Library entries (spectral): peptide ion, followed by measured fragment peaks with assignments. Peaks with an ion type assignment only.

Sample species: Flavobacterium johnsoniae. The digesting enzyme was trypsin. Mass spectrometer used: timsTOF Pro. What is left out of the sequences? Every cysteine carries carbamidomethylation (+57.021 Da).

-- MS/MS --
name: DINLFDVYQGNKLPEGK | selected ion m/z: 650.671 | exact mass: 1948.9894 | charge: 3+
(1721.885, 1000)(y15) (1704.857, 225)(y15-NH3) (1494.758, 626)(y13)
(1347.699, 255)(y12) (1133.590, 81)(y10) (953.494, 31)(y9-NH3)
(909.460, 27)(y16-NH3(2+)) (842.477, 130)(y8) (804.419, 125)(y14(2+))
(616.833, 37)(y11(2+)) (567.302, 138)(y10(2+)) (558.291, 57)(y10-H2O(2+))
(525.236, 26)(internal FDVY) (485.764, 49)(y9(2+)) (430.229, 323)(y4)
(376.186, 32)(internal LFD) (343.161, 53)(b3)
Posterior probability: 0.99